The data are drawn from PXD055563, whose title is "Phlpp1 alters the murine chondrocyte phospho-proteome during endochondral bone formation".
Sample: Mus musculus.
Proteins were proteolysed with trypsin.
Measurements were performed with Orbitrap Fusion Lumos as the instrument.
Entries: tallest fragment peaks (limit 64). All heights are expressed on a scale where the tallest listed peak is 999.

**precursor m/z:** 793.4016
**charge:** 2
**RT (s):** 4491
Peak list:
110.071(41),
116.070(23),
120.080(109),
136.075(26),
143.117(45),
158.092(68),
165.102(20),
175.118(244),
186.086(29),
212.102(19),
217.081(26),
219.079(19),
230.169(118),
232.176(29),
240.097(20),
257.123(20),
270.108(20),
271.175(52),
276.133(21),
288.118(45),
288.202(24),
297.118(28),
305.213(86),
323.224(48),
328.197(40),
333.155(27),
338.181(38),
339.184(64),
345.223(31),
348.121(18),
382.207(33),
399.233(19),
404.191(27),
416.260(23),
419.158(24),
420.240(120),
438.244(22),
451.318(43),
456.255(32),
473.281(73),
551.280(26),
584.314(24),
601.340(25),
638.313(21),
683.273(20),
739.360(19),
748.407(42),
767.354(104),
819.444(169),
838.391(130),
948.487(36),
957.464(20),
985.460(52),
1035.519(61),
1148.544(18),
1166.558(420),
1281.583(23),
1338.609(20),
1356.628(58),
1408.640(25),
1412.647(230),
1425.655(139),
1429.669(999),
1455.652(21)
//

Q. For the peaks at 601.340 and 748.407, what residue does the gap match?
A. The difference is 147.067, which corresponds to phenylalanine (F), residue mass 147.068.

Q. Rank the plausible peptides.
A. [TMTpro]-DMSEAFQGAGIR
Confidence: confident

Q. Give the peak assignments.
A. immonium F = 120.080; y1-NH3 = 158.092; y1 = 175.118; internal QG = 186.086; internal SE = 217.081; internal MS = 219.079; internal QGA = 257.123; internal SEA-H2O = 270.108; y2-NH3 = 271.175; internal FQ = 276.133; internal SEA = 288.118; y2 = 288.202; tag ion = 305.213; y3-NH3 = 328.197; internal FQG = 333.155; y3 = 345.223; internal MSE = 348.121; y4-NH3 = 399.233; internal AFQG = 404.191; y4 = 416.260; internal MSEA = 419.158; b1 = 420.240; y5-NH3 = 456.255; y5 = 473.281; b2 = 551.280; y6-NH3 = 584.314; y6 = 601.340; b3 = 638.313; a4 = 739.360; y7 = 748.407; b4 = 767.354; y8 = 819.444; b5 = 838.391; y9 = 948.487; a6 = 957.464; b6 = 985.460; y10 = 1035.519; y11-H2O = 1148.544; y11 = 1166.558